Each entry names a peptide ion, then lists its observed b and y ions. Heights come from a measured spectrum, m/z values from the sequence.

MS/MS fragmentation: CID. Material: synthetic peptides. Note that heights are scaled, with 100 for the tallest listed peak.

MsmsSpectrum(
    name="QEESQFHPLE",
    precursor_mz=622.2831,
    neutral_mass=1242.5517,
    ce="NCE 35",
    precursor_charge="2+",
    msms=[(642.325, 100.0, "y5"), (358.197, 77.0, "y3"), (495.256, 72.0, "y4"), (857.415, 61.0, "y7"), (770.383, 40.0, "y6"), (986.458, 29.0, "y8"), (558.254, 26.0, "y9²⁺"), (886.369, 22.0, "b7"), (548.757, 21.0, "b9²⁺"), (258.108, 14.0, "b2"), (493.733, 12.0, "y8²⁺"), (429.211, 11.0, "y7²⁺"), (387.151, 7.0, "b3"), (749.310, 7.0, "b6"), (261.145, 5.0, "y2"), (474.183, 5.0, "b4"), (602.242, 5.0, "b5"), (492.215, 4.0, "b8²⁺"), (1115.500, 3.0, "y9"), (385.695, 2.0, "y6²⁺"), (443.688, 2.0, "b7²⁺"), (983.422, 2.0, "b8")]
)

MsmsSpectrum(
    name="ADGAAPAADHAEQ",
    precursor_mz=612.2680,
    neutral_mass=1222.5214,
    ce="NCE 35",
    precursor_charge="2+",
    msms=[(838.369, 100.0, "y8"), (386.167, 24.0, "b5"), (1077.460, 11.0, "b12"), (315.130, 7.0, "b4"), (419.688, 7.0, "y8²⁺"), (909.406, 5.0, "y9"), (244.093, 4.0, "b3"), (670.279, 4.0, "y6"), (539.233, 3.0, "b12²⁺"), (484.215, 2.0, "y4"), (554.257, 2.0, "b7"), (599.242, 2.0, "y5"), (741.316, 2.0, "y7"), (948.417, 2.0, "b11"), (455.207, 1.0, "y9²⁺"), (483.220, 1.0, "b6"), (625.294, 1.0, "b8")]
)

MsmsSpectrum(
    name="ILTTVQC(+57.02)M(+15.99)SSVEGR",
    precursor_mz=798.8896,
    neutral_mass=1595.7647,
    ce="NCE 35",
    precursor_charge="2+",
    msms=[(1069.440, 100.0, "y9"), (685.806, 60.0, "y12²⁺"), (941.382, 49.0, "y8"), (781.351, 48.0, "y7"), (361.183, 21.0, "y3"), (1168.509, 21.0, "y10"), (634.315, 18.0, "y6"), (1269.556, 18.0, "y11"), (1365.639, 16.0, "b12"), (547.283, 13.0, "y5"), (635.282, 12.0, "y11²⁺"), (528.339, 11.0, "b5"), (1236.596, 11.0, "b11"), (1370.604, 11.0, "y12"), (460.251, 10.0, "y4"), (742.348, 8.0, "y13²⁺"), (656.398, 7.0, "b6"), (584.758, 6.0, "y10²⁺"), (232.140, 5.0, "y2"), (535.224, 5.0, "y9²⁺"), (328.223, 4.0, "b3"), (963.464, 4.0, "b8"), (1050.496, 4.0, "b9"), (1137.528, 4.0, "b10"), (429.271, 2.0, "b4"), (816.428, 2.0, "b7"), (1422.660, 2.0, "b13")]
)

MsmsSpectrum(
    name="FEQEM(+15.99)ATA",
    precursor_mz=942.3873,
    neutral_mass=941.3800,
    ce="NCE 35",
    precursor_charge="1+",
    msms=[(853.340, 100.0, "b7"), (752.292, 69.0, "b6"), (666.276, 18.0, "y6"), (681.255, 17.0, "b5"), (534.219, 9.0, "b4"), (405.177, 6.0, "b3"), (409.175, 5.0, "y4"), (538.218, 4.0, "y5"), (277.118, 2.0, "b2")]
)

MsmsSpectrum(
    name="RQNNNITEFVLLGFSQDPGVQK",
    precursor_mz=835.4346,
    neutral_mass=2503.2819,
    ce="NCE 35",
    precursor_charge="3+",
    msms=[(1115.566, 100.0, "b20²⁺"), (988.995, 68.0, "b17²⁺"), (1179.595, 64.0, "b21²⁺"), (771.400, 52.0, "y7"), (665.349, 47.0, "b11²⁺"), (931.481, 46.0, "b16²⁺"), (528.314, 45.0, "y5"), (721.891, 42.0, "b12²⁺"), (1062.521, 42.0, "y10"), (823.936, 39.0, "b14²⁺"), (750.402, 33.0, "b13²⁺"), (643.341, 32.0, "y6"), (858.432, 31.0, "y8"), (608.807, 28.0, "b10²⁺"), (767.917, 26.0, "y14²⁺"), (1066.032, 25.0, "b19²⁺"), (867.452, 23.0, "b15²⁺"), (1005.500, 21.0, "y9"), (1110.568, 14.0, "y20²⁺"), (1037.521, 12.0, "b18²⁺"), (694.383, 10.0, "y13²⁺"), (740.380, 9.0, "b6"), (1117.538, 9.0, "b9"), (559.273, 8.0, "b9²⁺"), (644.848, 8.0, "y12²⁺"), (970.470, 8.0, "b8"), (996.525, 8.0, "y18²⁺"), (1175.605, 8.0, "y11"), (588.306, 7.0, "y11²⁺"), (627.296, 7.0, "b5"), (1174.598, 7.0, "y21²⁺"), (1329.691, 7.0, "b11"), (939.504, 6.0, "y17²⁺"), (1216.607, 6.0, "b10"), (1442.775, 6.0, "b12"), (275.171, 5.0, "y2"), (374.240, 5.0, "y3"), (429.719, 5.0, "y8²⁺"), (513.253, 4.0, "b4"), (841.427, 4.0, "b7"), (1053.547, 4.0, "y19²⁺"), (399.210, 3.0, "b3"), (421.217, 3.0, "b7²⁺"), (431.261, 3.0, "y4"), (485.739, 3.0, "b8²⁺"), (503.254, 3.0, "y9²⁺"), (531.764, 3.0, "y10²⁺"), (257.130, 2.0, "b4²⁺"), (370.694, 2.0, "b6²⁺"), (386.203, 2.0, "y7²⁺"), (1288.690, 2.0, "y12"), (1499.797, 2.0, "b13"), (314.152, 1.0, "b5²⁺")]
)

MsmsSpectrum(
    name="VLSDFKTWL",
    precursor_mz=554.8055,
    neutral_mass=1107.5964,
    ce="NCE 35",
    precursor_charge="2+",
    msms=[(896.451, 100.0, "y7"), (213.160, 24.0, "b2"), (977.509, 13.0, "b8"), (489.258, 11.0, "b8²⁺"), (694.392, 9.0, "y5"), (809.419, 7.0, "y6"), (415.219, 5.0, "b4"), (505.271, 5.0, "y8²⁺"), (547.324, 5.0, "y4"), (791.430, 5.0, "b7"), (300.192, 4.0, "b3"), (318.181, 3.0, "y2"), (448.729, 3.0, "y7²⁺"), (1009.535, 3.0, "y8"), (419.229, 2.0, "y3"), (562.287, 2.0, "b5"), (690.382, 2.0, "b6")]
)

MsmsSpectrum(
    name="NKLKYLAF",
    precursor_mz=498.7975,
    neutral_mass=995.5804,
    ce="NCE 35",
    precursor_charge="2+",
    msms=[(754.450, 100.0, "y6"), (416.258, 55.0, "b7²⁺"), (237.123, 38.0, "y2"), (641.366, 35.0, "y5"), (166.086, 33.0, "y1"), (831.509, 33.0, "b7"), (356.229, 29.0, "b3"), (243.145, 24.0, "b2"), (760.472, 23.0, "b6"), (484.324, 19.0, "b4"), (441.776, 14.0, "y7²⁺"), (350.207, 6.0, "y3"), (513.271, 6.0, "y4"), (647.388, 6.0, "b5"), (321.186, 4.0, "y5²⁺"), (380.739, 4.0, "b6²⁺"), (377.729, 3.0, "y6²⁺"), (242.666, 1.0, "b4²⁺"), (324.197, 1.0, "b5²⁺")]
)

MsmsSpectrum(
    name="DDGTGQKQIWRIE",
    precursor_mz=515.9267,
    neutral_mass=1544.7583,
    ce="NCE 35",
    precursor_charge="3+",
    msms=[(603.325, 100.0, "y4"), (658.359, 73.7, "y11²⁺"), (472.228, 59.2, "b9²⁺"), (579.325, 52.6, "y9²⁺"), (643.318, 36.8, "b11²⁺"), (716.409, 30.3, "y5"), (415.686, 19.7, "b8²⁺"), (486.785, 19.7, "y7²⁺"), (231.061, 15.8, "b2"), (389.130, 14.5, "b4"), (417.246, 14.5, "y3"), (830.364, 13.2, "b8"), (358.708, 10.5, "y5²⁺"), (699.860, 10.5, "b12²⁺"), (629.849, 9.2, "y10²⁺"), (302.166, 7.9, "y4²⁺"), (422.737, 7.9, "y6²⁺"), (565.267, 6.6, "b10²⁺"), (574.210, 6.6, "b6"), (351.656, 5.3, "b7²⁺"), (702.305, 5.3, "b7"), (446.152, 3.9, "b5"), (550.814, 3.9, "y8²⁺"), (715.873, 3.9, "y12²⁺"), (261.145, 2.6, "y2"), (288.083, 2.6, "b3"), (844.468, 2.6, "y6"), (943.448, 2.6, "b9")]
)

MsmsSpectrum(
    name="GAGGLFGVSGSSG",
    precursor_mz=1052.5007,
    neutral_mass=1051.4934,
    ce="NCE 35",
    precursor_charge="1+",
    msms=[(659.351, 100.0, "b8"), (890.437, 88.7, "b11"), (697.315, 78.9, "y8"), (977.469, 78.9, "b12"), (924.442, 66.2, "y11"), (746.383, 56.3, "b9"), (550.247, 49.3, "y7"), (803.405, 46.5, "b10"), (503.261, 21.1, "b6"), (810.399, 12.7, "y9"), (867.421, 12.7, "y10"), (560.283, 11.3, "b7"), (394.157, 9.9, "y5"), (356.193, 2.8, "b5"), (493.225, 2.8, "y6"), (995.479, 2.8, "y12")]
)

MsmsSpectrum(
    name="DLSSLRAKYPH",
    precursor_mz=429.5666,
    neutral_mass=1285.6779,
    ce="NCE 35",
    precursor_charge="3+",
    msms=[(529.791, 100.0, "y9²⁺"), (486.275, 7.0, "y8²⁺"), (229.118, 5.0, "b2"), (156.077, 1.0, "y1"), (403.182, 1.0, "b4"), (566.311, 1.0, "b10²⁺")]
)

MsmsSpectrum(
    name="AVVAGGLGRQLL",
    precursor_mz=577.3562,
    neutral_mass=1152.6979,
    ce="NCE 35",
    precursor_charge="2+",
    msms=[(511.809, 100.0, "b11²⁺"), (455.261, 50.0, "b6"), (909.526, 38.0, "b10"), (586.367, 26.0, "y5"), (813.494, 26.0, "y8"), (492.303, 19.0, "y10²⁺"), (568.345, 18.0, "b7"), (884.531, 15.0, "y9"), (781.468, 12.0, "b9"), (756.473, 11.0, "y7"), (270.181, 8.0, "b3"), (341.218, 7.0, "b4"), (529.346, 6.0, "y4"), (398.240, 5.0, "b5"), (625.367, 5.0, "b8"), (699.451, 5.0, "y6"), (1022.611, 5.0, "b11"), (245.186, 4.0, "y2"), (983.600, 4.0, "y10"), (373.245, 3.0, "y3"), (442.769, 3.0, "y9²⁺"), (541.838, 2.0, "y11²⁺"), (171.113, 1.0, "b2")]
)

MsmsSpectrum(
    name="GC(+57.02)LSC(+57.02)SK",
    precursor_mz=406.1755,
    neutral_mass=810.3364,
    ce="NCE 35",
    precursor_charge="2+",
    msms=[(594.292, 100.0, "y5"), (481.208, 72.0, "y4"), (218.059, 49.0, "b2"), (331.143, 24.0, "b3"), (377.665, 13.0, "y6²⁺"), (394.175, 6.0, "y3"), (234.145, 2.0, "y2"), (241.107, 2.0, "y4²⁺"), (418.175, 2.0, "b4"), (665.238, 2.0, "b6"), (147.113, 1.0, "y1"), (578.206, 1.0, "b5")]
)